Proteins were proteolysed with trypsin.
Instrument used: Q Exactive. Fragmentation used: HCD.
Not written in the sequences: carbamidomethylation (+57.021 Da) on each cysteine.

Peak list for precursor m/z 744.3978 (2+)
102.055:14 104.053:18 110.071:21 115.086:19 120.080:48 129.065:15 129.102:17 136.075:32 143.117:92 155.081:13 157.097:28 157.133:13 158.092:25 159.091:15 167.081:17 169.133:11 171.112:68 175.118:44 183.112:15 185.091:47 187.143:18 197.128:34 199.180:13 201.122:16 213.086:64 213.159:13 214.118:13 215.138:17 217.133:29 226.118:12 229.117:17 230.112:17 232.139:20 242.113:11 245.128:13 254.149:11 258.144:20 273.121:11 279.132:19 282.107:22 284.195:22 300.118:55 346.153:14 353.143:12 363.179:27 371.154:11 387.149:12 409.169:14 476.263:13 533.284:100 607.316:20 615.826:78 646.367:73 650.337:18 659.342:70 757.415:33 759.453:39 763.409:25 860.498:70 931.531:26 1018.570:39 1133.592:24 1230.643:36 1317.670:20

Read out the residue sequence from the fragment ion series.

Precursor m/z = 744.3978, charge = 2+, neutral mass = 1486.781 Da.

y series (read from the C-terminus; start 19.018, water plus a proton):
y1 175.118: +156.100 = R
y2 232.139: +57.021 = G
y3 363.179: +131.040 = M
y4 476.263: +113.084 = L/I
y5 533.284: +57.021 = G
y6 646.367: +113.083 = L/I
y7 759.453: +113.086 = L/I
y8 860.498: +101.045 = T
y9 931.531: +71.033 = A
y10 1018.570: +87.039 = S
y11 1133.592: +115.022 = D
y12 1230.643: +97.051 = P
y13 1317.670: +87.027 = S
Whole peptide (MH+) minus the last y ion: 170.12 = possibly A + V, or G + L/I (order not shown)

Beginning at a proton (1.007), read the b ions from the N-terminus:
b2 171.112: +170.105 = possibly A + V, or G + L/I (order not shown)
b3 258.144: +87.032 = S

What the steps support is [gap 170.105]SPDSATLLGLMGR; they leave the rest open. Read L as L or I.

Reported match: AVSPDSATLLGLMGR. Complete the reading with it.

170.105 Da is AV, whose residues add up to 170.106.
Calculated mass 1486.781 Da; observed 1486.781 Da.

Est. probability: 0.99
Fragment annotation:
- 104.053: Imm-M
- 143.117: a2
- 157.097: int. SP-CO
- 158.092: y1-NH3
- 167.081: int. SP-H2O
- 171.112: b2
- 175.118: y1
- 185.091: int. SP
- 187.143: int. TL-CO
- 197.128: int. TL-H2O
- 213.086: int. PD
- 215.138: int. TL
- 232.139: y2
- 258.144: b3
- 282.107: int. SPD-H2O
- 284.195: int. LLG
- 300.118: int. SPD
- 346.153: y3-NH3
- 363.179: y3
- 371.154: int. PDSA
- 387.149: int. SPDS
- 476.263: y4
- 533.284: y5
- 607.316: y12-NH3^2
- 615.826: y12^2
- 646.367: y6
- 650.337: y13-H2O^2
- 659.342: y13^2
- 759.453: y7
- 860.498: y8
- 931.531: y9
- 1018.570: y10
- 1133.592: y11
- 1230.643: y12
- 1317.670: y13